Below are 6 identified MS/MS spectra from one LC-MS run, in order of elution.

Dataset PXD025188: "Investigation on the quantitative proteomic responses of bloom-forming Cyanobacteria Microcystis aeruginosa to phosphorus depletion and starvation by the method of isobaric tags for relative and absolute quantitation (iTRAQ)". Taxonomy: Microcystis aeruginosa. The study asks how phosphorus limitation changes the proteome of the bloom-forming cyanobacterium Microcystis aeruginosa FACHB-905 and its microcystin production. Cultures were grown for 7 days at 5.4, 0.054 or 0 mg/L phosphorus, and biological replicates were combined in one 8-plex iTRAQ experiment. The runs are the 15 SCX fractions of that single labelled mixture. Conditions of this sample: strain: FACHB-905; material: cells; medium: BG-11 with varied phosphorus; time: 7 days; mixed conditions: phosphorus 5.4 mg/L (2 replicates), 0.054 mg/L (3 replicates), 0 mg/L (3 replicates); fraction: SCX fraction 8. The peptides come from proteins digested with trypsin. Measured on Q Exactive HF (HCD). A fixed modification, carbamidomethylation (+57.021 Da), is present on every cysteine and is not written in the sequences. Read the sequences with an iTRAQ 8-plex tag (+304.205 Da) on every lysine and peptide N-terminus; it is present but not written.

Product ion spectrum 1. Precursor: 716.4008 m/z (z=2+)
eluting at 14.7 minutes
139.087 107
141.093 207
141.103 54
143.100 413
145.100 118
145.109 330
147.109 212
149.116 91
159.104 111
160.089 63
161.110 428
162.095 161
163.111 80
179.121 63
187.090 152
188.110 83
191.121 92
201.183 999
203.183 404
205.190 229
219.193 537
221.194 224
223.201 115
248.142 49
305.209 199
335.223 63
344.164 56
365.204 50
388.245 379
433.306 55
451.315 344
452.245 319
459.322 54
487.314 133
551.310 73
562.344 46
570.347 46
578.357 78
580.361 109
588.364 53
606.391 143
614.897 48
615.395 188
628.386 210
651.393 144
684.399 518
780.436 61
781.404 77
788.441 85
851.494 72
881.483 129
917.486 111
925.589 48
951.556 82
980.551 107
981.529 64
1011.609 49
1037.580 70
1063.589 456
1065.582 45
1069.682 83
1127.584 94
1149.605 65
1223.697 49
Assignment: M(+15.99)VTEAEK
How sure: fairly confident, 90%
What each peak is: 451.315 = y1 | 580.361 = y2 | 651.393 = y3 | 780.436 = y4 | 881.483 = y5 | 980.551 = y6 | 452.245 = b1 | 551.310 = b2 | 781.404 = b4 | 433.306 = y1-H2O | 562.344 = y2-H2O | 487.314 = b2-CH4SO | 588.364 = b3-CH4SO | 788.441 = b5-CH4SO | 917.486 = b6-CH4SO | 684.399 = precursor-CH4SO++ | 305.209 = whole tag

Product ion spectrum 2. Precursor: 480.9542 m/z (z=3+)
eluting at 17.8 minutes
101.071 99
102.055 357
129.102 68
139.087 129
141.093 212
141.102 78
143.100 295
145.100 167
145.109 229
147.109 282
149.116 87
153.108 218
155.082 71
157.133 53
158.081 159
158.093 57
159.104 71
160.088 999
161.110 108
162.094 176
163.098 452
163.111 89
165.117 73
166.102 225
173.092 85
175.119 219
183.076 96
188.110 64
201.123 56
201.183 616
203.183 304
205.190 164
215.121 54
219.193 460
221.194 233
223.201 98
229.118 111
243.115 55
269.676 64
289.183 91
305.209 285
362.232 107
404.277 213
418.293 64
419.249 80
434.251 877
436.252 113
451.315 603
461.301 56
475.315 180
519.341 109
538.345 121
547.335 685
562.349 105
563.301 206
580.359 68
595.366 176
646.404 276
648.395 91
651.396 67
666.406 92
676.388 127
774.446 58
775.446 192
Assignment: EIVEAGSK
How sure: confident, 99%
What each peak is: 451.315 = y1 | 538.345 = y2 | 269.676 = y2++ | 595.366 = y3 | 666.406 = y4 | 434.251 = b1 | 547.335 = b2 | 646.404 = b3 | 775.446 = b4 | 289.183 = y3-H2O++ | 648.395 = y4-H2O | 519.341 = a2 | 102.055 = imm E | 305.209 = whole tag

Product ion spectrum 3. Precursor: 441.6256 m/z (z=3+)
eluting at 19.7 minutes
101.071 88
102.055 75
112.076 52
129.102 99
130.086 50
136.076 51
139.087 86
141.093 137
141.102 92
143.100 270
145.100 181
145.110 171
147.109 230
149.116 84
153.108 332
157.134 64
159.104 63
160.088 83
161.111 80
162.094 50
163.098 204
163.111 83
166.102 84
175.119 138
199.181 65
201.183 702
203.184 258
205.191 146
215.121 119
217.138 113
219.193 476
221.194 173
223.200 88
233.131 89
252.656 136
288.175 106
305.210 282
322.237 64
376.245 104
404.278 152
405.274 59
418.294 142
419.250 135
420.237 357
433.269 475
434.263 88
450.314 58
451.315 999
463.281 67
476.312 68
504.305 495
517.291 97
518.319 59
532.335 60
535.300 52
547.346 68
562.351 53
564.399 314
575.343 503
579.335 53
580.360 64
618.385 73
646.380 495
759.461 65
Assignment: QAAAIIK
How sure: confident, 99%
What each peak is: 451.315 = y1 | 564.399 = y2 | 433.269 = b1 | 504.305 = b2 | 575.343 = b3 | 646.380 = b4 | 759.461 = b5 | 405.274 = a1 | 476.312 = a2 | 547.346 = a3 | 618.385 = a4 | 101.071 = imm Q | 305.210 = whole tag

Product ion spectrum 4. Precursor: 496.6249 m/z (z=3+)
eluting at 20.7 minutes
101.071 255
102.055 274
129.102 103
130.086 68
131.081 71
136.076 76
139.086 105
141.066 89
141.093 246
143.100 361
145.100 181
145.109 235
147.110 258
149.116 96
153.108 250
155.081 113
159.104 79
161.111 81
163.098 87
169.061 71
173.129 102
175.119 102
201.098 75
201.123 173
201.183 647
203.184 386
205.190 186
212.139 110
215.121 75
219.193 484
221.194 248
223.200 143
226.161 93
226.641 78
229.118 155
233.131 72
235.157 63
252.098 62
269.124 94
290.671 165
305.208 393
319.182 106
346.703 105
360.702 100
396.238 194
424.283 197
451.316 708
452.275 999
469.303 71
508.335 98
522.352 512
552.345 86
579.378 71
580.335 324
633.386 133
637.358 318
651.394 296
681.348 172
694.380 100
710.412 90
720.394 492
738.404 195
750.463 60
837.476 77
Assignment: FQGTVEAK
How sure: confident, 99%
What each peak is: 451.316 = y1 | 226.161 = y1++ | 522.352 = y2 | 651.394 = y3 | 750.463 = y4 | 452.275 = b1 | 580.335 = b2 | 637.358 = b3 | 738.404 = b4 | 837.476 = b5 | 633.386 = y3-H2O | 720.394 = b4-H2O | 424.283 = a1 | 552.345 = a2 | 710.412 = a4 | 101.071 = imm Q | 102.055 = imm E | 305.208 = whole tag

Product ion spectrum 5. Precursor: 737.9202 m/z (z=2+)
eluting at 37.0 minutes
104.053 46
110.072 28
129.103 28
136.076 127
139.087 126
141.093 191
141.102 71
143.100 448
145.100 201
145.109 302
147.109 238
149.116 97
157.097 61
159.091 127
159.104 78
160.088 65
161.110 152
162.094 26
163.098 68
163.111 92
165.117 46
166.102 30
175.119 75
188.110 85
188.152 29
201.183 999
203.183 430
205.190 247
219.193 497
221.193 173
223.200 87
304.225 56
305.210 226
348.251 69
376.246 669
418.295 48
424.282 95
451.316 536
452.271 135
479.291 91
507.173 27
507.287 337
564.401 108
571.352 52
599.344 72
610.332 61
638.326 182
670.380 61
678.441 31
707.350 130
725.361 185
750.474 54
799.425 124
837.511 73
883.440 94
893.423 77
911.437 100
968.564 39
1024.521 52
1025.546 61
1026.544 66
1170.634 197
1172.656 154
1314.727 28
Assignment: AMMSWLK
How sure: confident, 99%
What each peak is: 451.316 = y1 | 564.401 = y2 | 750.474 = y3 | 837.511 = y4 | 376.246 = b1 | 507.287 = b2 | 638.326 = b3 | 725.361 = b4 | 911.437 = b5 | 1024.521 = b6 | 707.350 = b4-H2O | 893.423 = b5-H2O | 348.251 = a1 | 479.291 = a2 | 610.332 = a3 | 883.440 = a5 | 104.053 = imm M | 159.091 = imm W | 305.210 = whole tag

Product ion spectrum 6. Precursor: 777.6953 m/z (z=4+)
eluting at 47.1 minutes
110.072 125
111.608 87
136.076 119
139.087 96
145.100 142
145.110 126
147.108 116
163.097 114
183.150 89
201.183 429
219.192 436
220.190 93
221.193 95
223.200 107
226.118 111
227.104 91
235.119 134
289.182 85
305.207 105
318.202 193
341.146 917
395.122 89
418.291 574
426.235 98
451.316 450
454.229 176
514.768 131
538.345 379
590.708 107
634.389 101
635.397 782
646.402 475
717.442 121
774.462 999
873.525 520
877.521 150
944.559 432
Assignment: LLDAGVAPQDIPLPHEFILEPSK
How sure: fairly confident, 90%
What each peak is: 451.316 = y1 | 538.345 = y2 | 635.397 = y3 | 318.202 = y3++ | 877.521 = y5 | 418.291 = b1 | 646.402 = b3 | 717.442 = b4 | 774.462 = b5 | 873.525 = b6 | 944.559 = b7 | 226.118 = int(PQ) | 235.119 = int(PH) | 110.072 = imm H | 305.207 = whole tag